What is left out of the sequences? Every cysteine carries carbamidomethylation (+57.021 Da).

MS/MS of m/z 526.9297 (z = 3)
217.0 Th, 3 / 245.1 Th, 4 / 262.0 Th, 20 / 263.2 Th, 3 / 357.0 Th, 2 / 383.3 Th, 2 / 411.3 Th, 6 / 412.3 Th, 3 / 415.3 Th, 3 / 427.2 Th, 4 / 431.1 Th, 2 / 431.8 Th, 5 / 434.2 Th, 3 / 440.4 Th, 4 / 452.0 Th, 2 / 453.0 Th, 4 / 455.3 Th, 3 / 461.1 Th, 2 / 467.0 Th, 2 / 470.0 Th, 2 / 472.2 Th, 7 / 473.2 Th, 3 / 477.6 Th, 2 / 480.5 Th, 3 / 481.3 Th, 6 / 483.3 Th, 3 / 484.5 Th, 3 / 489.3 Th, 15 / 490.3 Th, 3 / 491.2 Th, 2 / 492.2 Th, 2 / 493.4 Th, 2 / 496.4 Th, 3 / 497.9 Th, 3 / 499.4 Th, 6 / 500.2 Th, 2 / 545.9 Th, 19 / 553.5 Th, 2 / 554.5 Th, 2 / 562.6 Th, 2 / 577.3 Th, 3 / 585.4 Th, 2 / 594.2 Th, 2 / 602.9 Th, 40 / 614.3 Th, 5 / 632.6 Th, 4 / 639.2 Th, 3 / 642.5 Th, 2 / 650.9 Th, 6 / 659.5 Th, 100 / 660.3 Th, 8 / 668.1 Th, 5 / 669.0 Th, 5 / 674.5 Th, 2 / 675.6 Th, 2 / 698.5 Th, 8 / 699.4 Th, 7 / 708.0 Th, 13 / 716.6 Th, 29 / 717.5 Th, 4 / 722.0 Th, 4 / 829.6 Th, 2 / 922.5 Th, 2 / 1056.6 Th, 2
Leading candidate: FNLNLDRESIDDK
Assignment confidence: 0.99
Modified residues: none | Theoretical neutral mass: 1577.7686 Da | Share of listed intensity explained: 56% | Backbone bonds with an ion: 5 of 12 | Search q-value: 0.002 | Source protein: Uncharacterized protein (mhp478, Q600H7) | Position in protein: 255-267 | Taxon: Mesomycoplasma hyopneumoniae | Observed mass: 1577.767 Da | Peptide ends: one end was not made by the enzyme | Residues whose order the peaks leave open: N2-L3, L5-D6, R7-E8, S9-K13
Matched peaks:
217.0 Th, 3 unknown / 245.1 Th, 4 unknown / 262.0 Th, 20 b(2) or y(2) / 263.2 Th, 3 unknown / 357.0 Th, 2 unknown / 383.3 Th, 2 unknown / 411.3 Th, 6 unknown / 412.3 Th, 3 unknown / 415.3 Th, 3 unknown / 427.2 Th, 4 unknown / 431.1 Th, 2 unknown / 431.8 Th, 5 y(7)++ / 434.2 Th, 3 unknown / 440.4 Th, 4 unknown / 452.0 Th, 2 unknown / 453.0 Th, 4 unknown / 455.3 Th, 3 unknown / 461.1 Th, 2 unknown / 467.0 Th, 2 unknown / 470.0 Th, 2 unknown / 472.2 Th, 7 unknown / 473.2 Th, 3 unknown / 477.6 Th, 2 unknown / 480.5 Th, 3 unknown / 481.3 Th, 6 unknown / 483.3 Th, 3 unknown / 484.5 Th, 3 unknown / 489.3 Th, 15 b(4) or y(8)++ / 490.3 Th, 3 unknown / 491.2 Th, 2 unknown / 492.2 Th, 2 unknown / 493.4 Th, 2 unknown / 496.4 Th, 3 unknown / 497.9 Th, 3 unknown / 499.4 Th, 6 unknown / 500.2 Th, 2 unknown / 545.9 Th, 19 y(9)++ / 553.5 Th, 2 unknown / 554.5 Th, 2 unknown / 562.6 Th, 2 unknown / 577.3 Th, 3 y(5) / 585.4 Th, 2 unknown / 594.2 Th, 2 unknown / 602.9 Th, 40 y(10)++ / 614.3 Th, 5 unknown / 632.6 Th, 4 unknown / 639.2 Th, 3 unknown / 642.5 Th, 2 unknown / 650.9 Th, 6 unknown / 659.5 Th, 100 y(11)++ or b(11)++ / 660.3 Th, 8 unknown / 668.1 Th, 5 unknown / 669.0 Th, 5 unknown / 674.5 Th, 2 unknown / 675.6 Th, 2 unknown / 698.5 Th, 8 unknown / 699.4 Th, 7 unknown / 708.0 Th, 13 b(12)-H2O++ or y(12)-NH3++ / 716.6 Th, 29 y(12)++ / 717.5 Th, 4 unknown / 722.0 Th, 4 unknown / 829.6 Th, 2 unknown / 922.5 Th, 2 unknown / 1056.6 Th, 2 unknown

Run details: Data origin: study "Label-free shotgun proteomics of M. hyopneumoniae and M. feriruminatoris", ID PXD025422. The study's record names Mesomycoplasma hyopneumoniae 232 and Mycoplasma feriruminatoris. Conditions of this sample: strain: 232; material: cells; medium: Hayflick medium without glucose with 0.5% sodium pyruvate; time: 48 h growth. Cleavage enzyme: trypsin. These are CID spectra acquired on LTQ Orbitrap Velos. Fragment m/z values are accurate only to about 0.5.